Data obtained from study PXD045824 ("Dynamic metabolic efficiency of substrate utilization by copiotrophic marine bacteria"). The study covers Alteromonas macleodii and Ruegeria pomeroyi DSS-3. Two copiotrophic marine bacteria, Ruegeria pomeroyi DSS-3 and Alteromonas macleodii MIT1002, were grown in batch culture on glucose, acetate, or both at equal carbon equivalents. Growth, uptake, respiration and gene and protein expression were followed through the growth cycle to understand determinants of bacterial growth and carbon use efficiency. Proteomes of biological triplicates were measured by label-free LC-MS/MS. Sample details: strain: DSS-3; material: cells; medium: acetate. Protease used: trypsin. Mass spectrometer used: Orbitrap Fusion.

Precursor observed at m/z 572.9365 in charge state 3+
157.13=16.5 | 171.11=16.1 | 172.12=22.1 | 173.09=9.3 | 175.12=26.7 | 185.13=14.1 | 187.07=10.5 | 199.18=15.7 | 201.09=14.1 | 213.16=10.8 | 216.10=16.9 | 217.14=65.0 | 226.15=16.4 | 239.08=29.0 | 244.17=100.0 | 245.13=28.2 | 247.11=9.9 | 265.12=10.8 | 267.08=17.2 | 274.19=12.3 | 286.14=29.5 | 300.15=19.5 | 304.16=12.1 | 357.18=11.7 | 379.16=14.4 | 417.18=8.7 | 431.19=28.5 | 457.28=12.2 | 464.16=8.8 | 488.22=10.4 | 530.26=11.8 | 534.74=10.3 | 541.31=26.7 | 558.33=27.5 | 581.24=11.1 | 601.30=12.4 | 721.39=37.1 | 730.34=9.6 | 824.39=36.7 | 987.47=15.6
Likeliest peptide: MIADVAEYCYTNVPK 99%
Modifications: none; Share of listed intensity explained: 78%; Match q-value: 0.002; Protein's organism: Ruegeria pomeroyi
Fragment matches: int(IA-CO) at 157.13, int(VA) at 171.11, int(AE-CO) at 173.09, int(IA) at 185.13, int(AD) at 187.07, int(AE) at 201.09, int(TN) at 216.10, a2 at 217.14, y2-H2O at 226.15, int(YC-CO) at 239.08, y2 at 244.17, b2 at 245.13, int(YT-H2O) at 247.11, int(YT) at 265.12, int(YC) at 267.08, int(ADV) at 286.14, int(IAD) at 300.15, int(ADVA) at 357.18, int(YTN) at 379.16, b4 at 431.19, y4 at 457.28, b5 at 530.26, y5 at 558.33, b6 at 601.30, y6 at 721.39, b7 at 730.34, y7 at 824.39, y8 at 987.47